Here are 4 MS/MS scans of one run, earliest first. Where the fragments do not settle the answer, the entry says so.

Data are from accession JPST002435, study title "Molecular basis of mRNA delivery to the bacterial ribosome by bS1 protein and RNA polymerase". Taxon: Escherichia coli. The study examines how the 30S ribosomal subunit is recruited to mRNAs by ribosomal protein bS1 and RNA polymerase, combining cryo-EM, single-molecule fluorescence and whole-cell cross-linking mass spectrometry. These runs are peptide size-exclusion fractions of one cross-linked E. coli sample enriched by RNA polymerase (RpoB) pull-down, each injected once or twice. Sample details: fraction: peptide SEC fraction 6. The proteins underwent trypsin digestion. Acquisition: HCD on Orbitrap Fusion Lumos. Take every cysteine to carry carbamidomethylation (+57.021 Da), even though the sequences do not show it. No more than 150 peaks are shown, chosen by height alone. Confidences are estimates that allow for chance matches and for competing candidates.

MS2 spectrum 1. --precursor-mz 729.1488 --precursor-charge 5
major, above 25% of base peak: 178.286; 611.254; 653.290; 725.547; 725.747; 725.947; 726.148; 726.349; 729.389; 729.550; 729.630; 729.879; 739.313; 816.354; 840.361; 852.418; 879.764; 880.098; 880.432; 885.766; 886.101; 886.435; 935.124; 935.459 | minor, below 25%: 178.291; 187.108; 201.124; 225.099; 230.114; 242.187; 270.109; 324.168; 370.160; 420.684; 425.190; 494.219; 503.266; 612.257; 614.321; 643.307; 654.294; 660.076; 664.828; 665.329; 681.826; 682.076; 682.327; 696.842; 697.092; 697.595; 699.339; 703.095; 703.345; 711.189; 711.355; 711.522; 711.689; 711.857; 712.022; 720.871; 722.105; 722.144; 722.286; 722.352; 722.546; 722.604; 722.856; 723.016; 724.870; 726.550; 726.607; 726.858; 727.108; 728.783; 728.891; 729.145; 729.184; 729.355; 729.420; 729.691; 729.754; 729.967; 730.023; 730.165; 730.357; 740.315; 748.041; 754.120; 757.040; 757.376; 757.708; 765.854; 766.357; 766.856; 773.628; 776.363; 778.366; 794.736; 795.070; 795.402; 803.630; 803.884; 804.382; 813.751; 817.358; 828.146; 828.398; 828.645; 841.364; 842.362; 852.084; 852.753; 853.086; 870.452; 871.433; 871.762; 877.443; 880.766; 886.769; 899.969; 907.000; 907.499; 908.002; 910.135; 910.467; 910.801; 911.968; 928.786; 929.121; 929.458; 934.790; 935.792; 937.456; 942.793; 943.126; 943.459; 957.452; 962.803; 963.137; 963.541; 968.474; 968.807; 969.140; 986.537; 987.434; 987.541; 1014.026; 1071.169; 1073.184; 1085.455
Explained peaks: y3 +M(ox)MK at 425.190 | y5 +GE at 611.254 | y6 +Q at 739.313 | y6^2 at 370.160 | y7 +T at 840.361 | y7^2 at 420.684 | y8 +F at 987.434 | y8^2 at 494.219 | y26^3 at 942.793 | b2 +SH at 225.099 | b3 +V at 324.168 | b6 +EEA at 653.290 | b7 +Y at 816.354 | b10 +PGD at 1085.455 | b21^3 at 757.040 | b22^3 +I at 794.736 | b24^3 +GD at 852.084 | b25^3 +T at 885.766 | b26^3 +F at 934.790 | b27^3 +T at 968.474 | b30^3 +QGE at 1073.184 | y6-NH3 at 722.286 | y7-CH4SO at 776.363 | precursor-H2O^5 at 725.547 | precursor-NH3^5 at 725.747 | precursor^5 at 729.145 | int PGD at 270.109 | y5+i at 612.257 | b6+i at 654.294 | precursor-NH3^5+i at 725.947 | precursor-NH3^5+2i at 726.148 | precursor-NH3^5+3i at 726.349 | y6+i at 740.315 | b21^3+i at 757.376 | b21^3+2i at 757.708 | b22^3+i at 795.070 | b22^3+2i at 795.402 | b7+i at 817.358 | y7+i at 841.364 | y7+2i at 842.362 | b24^3+i at 852.418 | b24^3+2i at 852.753 | b24^3+3i at 853.086 | b25^3+i at 886.101 | b25^3+2i at 886.435 | b25^3+3i at 886.769 | b26^3+i at 935.124 | b26^3+2i at 935.459 | b26^3+3i at 935.792 | y26^3+i at 943.126 | y26^3+2i at 943.459 | b27^3+i at 968.807 | b27^3+2i at 969.140
Hits: {"SHVEEAYPGDILGLHNHGTIQIGDTFTQGEM(ox)MK": 0.45, "SHVEEAYPGDILGLHNHGTIQIGDTFTQGEMM(ox)K": 0.45}
Localization is not certain.
Protein: Peptide chain release factor 3 (prfC, P0A7I6)
Location: 354-386
Taxon: Escherichia coli

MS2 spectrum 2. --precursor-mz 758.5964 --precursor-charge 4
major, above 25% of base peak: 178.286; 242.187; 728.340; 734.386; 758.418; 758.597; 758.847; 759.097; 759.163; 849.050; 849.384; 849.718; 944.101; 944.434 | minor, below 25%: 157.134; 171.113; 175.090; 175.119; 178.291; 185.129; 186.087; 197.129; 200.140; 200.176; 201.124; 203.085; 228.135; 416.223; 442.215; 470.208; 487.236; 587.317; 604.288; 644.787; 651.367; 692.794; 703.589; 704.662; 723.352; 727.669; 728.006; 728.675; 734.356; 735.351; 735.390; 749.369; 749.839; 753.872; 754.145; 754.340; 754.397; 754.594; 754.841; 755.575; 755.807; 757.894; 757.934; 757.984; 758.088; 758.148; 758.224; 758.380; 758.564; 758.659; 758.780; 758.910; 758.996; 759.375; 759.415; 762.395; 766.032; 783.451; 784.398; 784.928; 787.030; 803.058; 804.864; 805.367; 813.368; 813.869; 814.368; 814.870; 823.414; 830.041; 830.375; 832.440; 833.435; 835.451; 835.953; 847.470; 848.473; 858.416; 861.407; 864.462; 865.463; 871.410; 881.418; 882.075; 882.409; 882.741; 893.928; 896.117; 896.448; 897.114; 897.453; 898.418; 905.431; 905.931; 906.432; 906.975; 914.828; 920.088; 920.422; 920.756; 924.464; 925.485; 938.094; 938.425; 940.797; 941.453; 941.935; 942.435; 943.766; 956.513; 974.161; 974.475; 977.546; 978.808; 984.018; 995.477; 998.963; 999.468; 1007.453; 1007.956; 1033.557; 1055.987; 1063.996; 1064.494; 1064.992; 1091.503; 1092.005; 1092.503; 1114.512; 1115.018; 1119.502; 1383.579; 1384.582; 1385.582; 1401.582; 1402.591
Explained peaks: y1 +R at 175.119 | y8 at 762.395 | y10 +PD at 974.475 | y17^2 at 898.418 | y18^2 +S at 941.935 | y19^2 +M at 1007.453 | y20^2 +L at 1063.996 | y21^2 +T at 1114.512 | y22^3 +M at 787.030 | y23^3 +E at 830.041 | y24^3 +G at 849.050 | y25^3 +V at 882.075 | y26^3 +N at 920.088 | y27^3 +A at 943.766 | b2 +AM at 203.085 | b5 +ANV at 487.236 | b5-NH3 at 470.208 | a2 at 175.090 | precursor-NH3^4 at 754.340 | precursor^4 at 758.597 | precursor-NH3^4+i at 754.594 | precursor-NH3^4+2i at 754.841 | precursor^4+i at 758.847 | precursor^4+2i at 759.097 | y23^3+i at 830.375 | y24^3+i at 849.384 | y24^3+2i at 849.718 | y25^3+i at 882.409 | y25^3+2i at 882.741 | y26^3+i at 920.422 | y26^3+2i at 920.756 | y18^2+i at 942.435 | y27^3+i at 944.101 | y27^3+2i at 944.434 | y19^2+i at 1007.956 | y20^2+i at 1064.494 | y20^2+2i at 1064.992 | y21^2+i at 1115.018
Hits: {"AMANVGEMTLMSHFAEAEHPDGISGAMAR": 0.99}
Molecular formula: C126H199N37O42S4
Precursor error: +3.6 ppm
Bond coverage: 14 of 28
Protein: Alanine racemase, catabolic (dadX, Q8X4I9)
Location: 147-175
Taxon: Escherichia coli
Order not fixed by the main ion series: A1-M2, H13-H19, P20-D21, G22-A28

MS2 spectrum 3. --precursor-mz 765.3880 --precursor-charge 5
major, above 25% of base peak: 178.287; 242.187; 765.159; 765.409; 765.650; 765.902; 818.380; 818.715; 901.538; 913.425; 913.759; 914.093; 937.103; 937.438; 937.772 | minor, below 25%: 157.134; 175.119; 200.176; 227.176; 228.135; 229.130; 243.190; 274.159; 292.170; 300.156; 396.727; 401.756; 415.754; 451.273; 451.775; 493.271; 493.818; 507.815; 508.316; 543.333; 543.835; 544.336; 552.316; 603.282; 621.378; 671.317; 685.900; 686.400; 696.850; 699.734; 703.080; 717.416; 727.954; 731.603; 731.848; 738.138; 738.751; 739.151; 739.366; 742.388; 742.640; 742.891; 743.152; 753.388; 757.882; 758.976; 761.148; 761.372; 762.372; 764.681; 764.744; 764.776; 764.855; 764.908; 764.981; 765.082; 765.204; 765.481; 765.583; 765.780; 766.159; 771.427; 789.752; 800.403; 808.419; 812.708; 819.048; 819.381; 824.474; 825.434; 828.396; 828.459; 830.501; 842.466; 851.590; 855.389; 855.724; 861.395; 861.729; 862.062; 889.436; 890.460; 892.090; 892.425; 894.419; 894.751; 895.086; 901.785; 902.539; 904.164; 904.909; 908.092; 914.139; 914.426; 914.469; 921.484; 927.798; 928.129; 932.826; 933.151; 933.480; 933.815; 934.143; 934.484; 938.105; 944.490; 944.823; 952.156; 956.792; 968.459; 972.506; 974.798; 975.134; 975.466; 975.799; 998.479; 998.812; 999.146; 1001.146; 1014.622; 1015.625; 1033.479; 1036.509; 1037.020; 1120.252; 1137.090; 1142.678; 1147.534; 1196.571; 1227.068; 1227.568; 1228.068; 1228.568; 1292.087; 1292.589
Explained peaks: y1 +R at 175.119 | y6 at 771.427 | y7 +A at 842.466 | y16^2 at 968.459 | y20^2 at 1227.068 | y20^3 at 818.380 | y21^3 +E at 861.395 | y22^3 +V at 894.419 | y23^3 +G at 913.425 | y24^3 +A at 937.103 | y25^3 +I at 974.798 | y26^3 +A at 998.479 | b7 at 717.416 | b8 +L at 830.501 | b8^2 at 415.754 | b9 +A at 901.538 | b9^2 at 451.273 | b10 +I at 1014.622 | b10^2 at 507.815 | b11^2 +A at 543.333 | b12 +G at 1142.678 | b13^2 +V at 621.378 | b14^2 +E at 685.900 | y7-NH3 at 825.434 | b3-NH3 at 300.156 | int IL at 227.176 | int AGV at 228.135 | b9^2+i at 451.775 | b10^2+i at 508.316 | b11^2+i at 543.835 | b11^2+2i at 544.336 | b14^2+i at 686.400 | y20^3+i at 818.715 | y20^3+2i at 819.048 | y20^3+3i at 819.381 | y21^3+i at 861.729 | y21^3+2i at 862.062 | y22^3+i at 894.751 | y22^3+2i at 895.086 | b9+i at 902.539 | y23^3+i at 913.759 | y23^3+2i at 914.093 | y23^3+3i at 914.426 | y24^3+i at 937.438 | y24^3+2i at 937.772 | y24^3+3i at 938.105 | y25^3+i at 975.134 | y25^3+2i at 975.466 | y25^3+3i at 975.799 | y26^3+i at 998.812 | y26^3+2i at 999.146 | b10+i at 1015.625 | y20^2+i at 1227.568 | y20^2+2i at 1228.068 | y20^2+3i at 1228.568
Hits: {"KTSSLSILAIAGVEPYQEKPGEEYM(ox)NEAQLAHFR": 0.90}
Molecular formula: C169H264N44O55S
Precursor error: +2.7 ppm
Bond coverage: 12 of 33
Protein: RNA polymerase-binding transcription factor DksA (dksA, P0ABS3)
Location: 8-41
Taxon: Escherichia coli
Order not fixed by the main ion series: K1-I7, P15-E18, K19-E27, Q29-F33

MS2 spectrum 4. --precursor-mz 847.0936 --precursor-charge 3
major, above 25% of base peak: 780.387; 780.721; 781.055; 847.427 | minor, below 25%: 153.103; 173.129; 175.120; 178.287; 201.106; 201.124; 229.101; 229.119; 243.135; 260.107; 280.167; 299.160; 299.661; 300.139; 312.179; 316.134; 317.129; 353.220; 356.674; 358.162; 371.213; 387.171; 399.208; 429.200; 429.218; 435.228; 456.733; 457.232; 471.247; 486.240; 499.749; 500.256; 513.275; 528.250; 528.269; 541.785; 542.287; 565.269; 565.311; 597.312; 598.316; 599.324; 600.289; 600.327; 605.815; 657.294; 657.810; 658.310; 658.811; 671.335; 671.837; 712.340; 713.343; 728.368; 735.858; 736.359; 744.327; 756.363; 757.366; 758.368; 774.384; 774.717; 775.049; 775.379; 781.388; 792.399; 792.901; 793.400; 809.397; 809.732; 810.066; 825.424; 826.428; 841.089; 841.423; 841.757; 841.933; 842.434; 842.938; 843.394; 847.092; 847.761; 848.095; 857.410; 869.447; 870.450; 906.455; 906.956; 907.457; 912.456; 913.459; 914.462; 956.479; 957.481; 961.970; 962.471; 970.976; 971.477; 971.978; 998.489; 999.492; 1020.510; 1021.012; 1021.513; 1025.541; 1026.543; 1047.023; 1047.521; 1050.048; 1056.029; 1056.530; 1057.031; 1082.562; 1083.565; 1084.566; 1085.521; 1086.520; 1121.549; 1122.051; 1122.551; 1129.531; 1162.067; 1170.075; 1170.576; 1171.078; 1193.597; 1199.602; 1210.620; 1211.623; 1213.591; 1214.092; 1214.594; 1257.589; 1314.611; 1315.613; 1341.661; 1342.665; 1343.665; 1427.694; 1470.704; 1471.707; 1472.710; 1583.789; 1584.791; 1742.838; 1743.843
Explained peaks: y1 +R at 175.120 | y2 +H at 312.179 | y3 +S at 399.208 | y5 +PT at 597.312 | y5^2 at 299.160 | y6 +D at 712.340 | y6^2 at 356.674 | y7 +L at 825.424 | y8 +S at 912.456 | y8^2 at 456.733 | y9 +L at 1025.541 | y9^2 at 513.275 | y10 +G at 1082.562 | y10^2 at 541.785 | y11 +Q at 1210.620 | y11^2 at 605.815 | y12 +M at 1341.661 | y12^2 at 671.335 | y13 +E at 1470.704 | y13^2 at 735.858 | y14 +I at 1583.789 | y14^2 at 792.399 | y16^2 +EV at 906.455 | y17^2 +E at 970.976 | y18^2 +V at 1020.510 | y19^2 +A at 1056.029 | y20^2 +M at 1121.549 | y21^2 +P at 1170.075 | y21^3 at 780.387 | y22^2 +S at 1213.591 | y22^3 at 809.397 | b2 +IS at 201.124 | b4 +PM at 429.218 | b5 +A at 500.256 | b7 +VE at 728.368 | b8 +E at 857.410 | b9 +V at 956.479 | y11-NH3 at 1193.597 | y17-H2O^2 at 961.970 | y19-H2O^2 at 1047.023 | b3-H2O at 280.167 | a2 at 173.129 | precursor-H2O^3 at 841.089 | precursor^3 at 847.092 | int PM-CO at 201.106 | int PM at 229.101 | int VE at 229.119 | int IE at 243.135 | int MQ at 260.107 | int PMA at 300.139 | int SPM at 316.134 | int MQG at 317.129 | int VEE at 358.162 | int SPMA at 387.171 | int AVEE at 429.200 | int VEEV at 457.232 | int EEVI at 471.247 | int PMAVE at 528.250 | int PMAVEE at 657.294 | y5^2+i at 299.661 | y10^2+i at 542.287 | y5+i at 598.316 | y5+2i at 599.324 | y5+3i at 600.327 | y12^2+i at 671.837 | y6+i at 713.343 | y13^2+i at 736.359 | y21^3+i at 780.721 | y21^3+2i at 781.055 | y21^3+3i at 781.388 | y14^2+i at 792.901 | y14^2+2i at 793.400 | y22^3+i at 809.732 | y22^3+2i at 810.066 | y7+i at 826.428 | precursor-H2O^3+i at 841.423 | precursor-H2O^3+2i at 841.757 | precursor^3+i at 847.427 | precursor^3+2i at 847.761 | precursor^3+3i at 848.095 | y16^2+i at 906.956 | y16^2+2i at 907.457 | y8+i at 913.459 | y8+2i at 914.462 | b9+i at 957.481 | y17-H2O^2+i at 962.471 | y17^2+i at 971.477 | y17^2+2i at 971.978 | y18^2+i at 1021.012 | y18^2+2i at 1021.513 | y9+i at 1026.543 | y19-H2O^2+i at 1047.521 | y19^2+i at 1056.530 | y19^2+2i at 1057.031 | y10+i at 1083.565 | y10+2i at 1084.566 | y20^2+i at 1122.051 | y20^2+2i at 1122.551 | y21^2+i at 1170.576 | y21^2+2i at 1171.078 | y11+i at 1211.623 | y22^2+i at 1214.092 | y22^2+2i at 1214.594 | y12+i at 1342.665 | y12+2i at 1343.665 | y13+i at 1471.707 | y13+2i at 1472.710 | y14+i at 1584.791
Hits: {"ISPMAVEEVIEMQGLSLDPTSHR": 0.99}
Molecular formula: C108H179N29O37S2
Precursor error: +5.2 ppm
Bond coverage: 21 of 22
Protein: Phosphate regulon transcriptional regulatory protein PhoB (phoB, P0AFJ6)
Location: 123-145
Taxon: Escherichia coli
Order not fixed by the main ion series: P19-T20